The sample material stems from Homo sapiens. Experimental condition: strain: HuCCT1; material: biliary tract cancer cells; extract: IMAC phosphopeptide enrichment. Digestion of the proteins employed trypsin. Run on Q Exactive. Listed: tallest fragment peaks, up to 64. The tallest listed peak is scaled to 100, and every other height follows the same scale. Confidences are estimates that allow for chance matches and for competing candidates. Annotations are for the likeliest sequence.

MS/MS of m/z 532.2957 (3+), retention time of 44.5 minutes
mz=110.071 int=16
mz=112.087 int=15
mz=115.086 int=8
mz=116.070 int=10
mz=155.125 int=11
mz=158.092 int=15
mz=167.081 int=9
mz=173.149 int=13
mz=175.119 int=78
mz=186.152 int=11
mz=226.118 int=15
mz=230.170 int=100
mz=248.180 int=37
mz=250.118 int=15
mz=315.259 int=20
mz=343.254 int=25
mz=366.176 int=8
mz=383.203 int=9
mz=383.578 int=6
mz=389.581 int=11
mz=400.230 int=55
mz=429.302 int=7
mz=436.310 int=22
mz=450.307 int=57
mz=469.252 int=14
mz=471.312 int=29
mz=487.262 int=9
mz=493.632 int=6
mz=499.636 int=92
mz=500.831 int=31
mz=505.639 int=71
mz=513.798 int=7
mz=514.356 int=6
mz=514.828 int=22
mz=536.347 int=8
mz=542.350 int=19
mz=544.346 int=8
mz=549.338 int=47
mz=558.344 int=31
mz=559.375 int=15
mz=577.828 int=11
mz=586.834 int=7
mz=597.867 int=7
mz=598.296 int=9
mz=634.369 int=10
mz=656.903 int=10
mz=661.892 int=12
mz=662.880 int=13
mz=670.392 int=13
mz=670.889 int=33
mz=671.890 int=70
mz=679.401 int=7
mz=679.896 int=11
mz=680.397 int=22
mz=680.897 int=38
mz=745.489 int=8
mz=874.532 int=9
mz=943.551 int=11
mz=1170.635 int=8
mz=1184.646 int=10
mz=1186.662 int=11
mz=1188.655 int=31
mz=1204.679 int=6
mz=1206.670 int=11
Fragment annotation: 175.119: y(1), 400.230: y(3), 343.254: b(1), 471.312: b(2), 542.350: b(3), 450.307: b(4) 2+, 514.828: b(5) 2+, 158.092: y(1)-NH3, 383.203: y(3)-NH3, 469.252: y(4)-H3PO4, 598.296: y(5)-H3PO4, 513.798: y(7)-H3PO4 2+, 577.828: y(8)-H3PO4 2+, 549.338: b(6)-H3PO4 2+, 597.867: b(7)-H3PO4 2+, 661.892: b(8)-H3PO4 2+, 315.259: a(1), 514.356: a(3), 499.636: prec-H3PO4 3+, 558.344: internal-AK[TMT6plex]E, 112.087: immonium R-NH3, 230.170: whole tag
Putative IDs:
1. [TMT6plex]-LQAK[TMT6plex]ES[Phospho]PQR	0.99
Calculated mass: 1593.8646 Da
Bonds covered: 7 of 8
Precursor neutral mass: 1593.865 Da